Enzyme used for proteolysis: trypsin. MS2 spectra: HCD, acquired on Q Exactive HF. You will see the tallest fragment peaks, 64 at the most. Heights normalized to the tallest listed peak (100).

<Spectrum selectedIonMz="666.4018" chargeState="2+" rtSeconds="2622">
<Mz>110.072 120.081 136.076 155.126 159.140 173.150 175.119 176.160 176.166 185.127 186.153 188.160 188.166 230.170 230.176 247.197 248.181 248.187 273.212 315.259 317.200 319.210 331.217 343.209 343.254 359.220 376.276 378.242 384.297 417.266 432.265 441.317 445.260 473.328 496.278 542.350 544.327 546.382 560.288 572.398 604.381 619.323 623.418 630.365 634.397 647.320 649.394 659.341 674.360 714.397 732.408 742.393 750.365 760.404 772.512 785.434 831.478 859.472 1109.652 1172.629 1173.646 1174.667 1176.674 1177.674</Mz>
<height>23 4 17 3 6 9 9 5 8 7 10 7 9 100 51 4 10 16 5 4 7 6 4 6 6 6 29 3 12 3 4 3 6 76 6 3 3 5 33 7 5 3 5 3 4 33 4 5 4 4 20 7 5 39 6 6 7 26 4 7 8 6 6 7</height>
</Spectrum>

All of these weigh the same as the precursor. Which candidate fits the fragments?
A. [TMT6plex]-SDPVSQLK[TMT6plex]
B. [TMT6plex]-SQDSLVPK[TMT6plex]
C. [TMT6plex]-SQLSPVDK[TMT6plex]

[TMT6plex]-SQDSLVPK[TMT6plex], option B. b and y ions matched: 2 for A, 10 for B and 3 for C.

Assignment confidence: 0.99
Marked peaks: whole tag at 230.170 | b1 at 317.200 | y1 at 376.276 | a2 at 417.266 | b2 at 445.260 | y2 at 473.328 | b3 at 560.288 | y3 at 572.398 | a4 at 619.323 | b4 at 647.320 | a5 at 732.408 | b5-H2O at 742.393 | b5 at 760.404 | y5 at 772.512 | a6 at 831.478 | b6 at 859.472